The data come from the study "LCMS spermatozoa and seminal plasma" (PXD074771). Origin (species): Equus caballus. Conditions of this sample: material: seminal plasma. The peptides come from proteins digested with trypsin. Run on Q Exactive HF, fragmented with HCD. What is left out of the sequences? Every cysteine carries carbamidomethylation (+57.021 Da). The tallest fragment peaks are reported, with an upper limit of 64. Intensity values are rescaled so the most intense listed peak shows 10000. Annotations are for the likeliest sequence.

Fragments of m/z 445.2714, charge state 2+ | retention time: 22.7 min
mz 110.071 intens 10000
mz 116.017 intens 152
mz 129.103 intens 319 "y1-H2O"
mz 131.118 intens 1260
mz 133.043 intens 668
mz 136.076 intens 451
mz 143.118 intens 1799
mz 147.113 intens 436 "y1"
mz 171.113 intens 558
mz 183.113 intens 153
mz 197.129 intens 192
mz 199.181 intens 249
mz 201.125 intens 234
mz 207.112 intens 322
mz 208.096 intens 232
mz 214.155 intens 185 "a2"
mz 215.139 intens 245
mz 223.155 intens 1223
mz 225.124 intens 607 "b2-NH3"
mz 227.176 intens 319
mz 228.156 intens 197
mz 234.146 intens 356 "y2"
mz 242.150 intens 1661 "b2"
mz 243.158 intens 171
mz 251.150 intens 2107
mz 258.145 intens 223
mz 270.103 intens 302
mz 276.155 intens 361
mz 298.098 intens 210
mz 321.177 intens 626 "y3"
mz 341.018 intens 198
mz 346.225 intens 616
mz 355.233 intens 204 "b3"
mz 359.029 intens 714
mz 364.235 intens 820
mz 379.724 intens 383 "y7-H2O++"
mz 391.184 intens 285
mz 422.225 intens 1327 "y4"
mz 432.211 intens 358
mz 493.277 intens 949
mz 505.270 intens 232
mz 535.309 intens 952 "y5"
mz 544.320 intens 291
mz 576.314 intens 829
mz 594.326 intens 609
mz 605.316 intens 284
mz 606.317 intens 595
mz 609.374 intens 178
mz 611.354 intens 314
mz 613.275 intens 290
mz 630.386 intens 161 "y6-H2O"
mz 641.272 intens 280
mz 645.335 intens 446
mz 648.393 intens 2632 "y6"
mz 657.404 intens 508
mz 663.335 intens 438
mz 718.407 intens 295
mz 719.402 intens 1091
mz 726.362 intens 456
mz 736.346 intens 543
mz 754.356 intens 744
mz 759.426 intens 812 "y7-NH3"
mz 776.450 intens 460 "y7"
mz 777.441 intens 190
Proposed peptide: LQLITSSK
Reliability: confident
Calculated mass: 888.5280 Da | Matched intensity: 25% | Bonds covered: 7 of 7 | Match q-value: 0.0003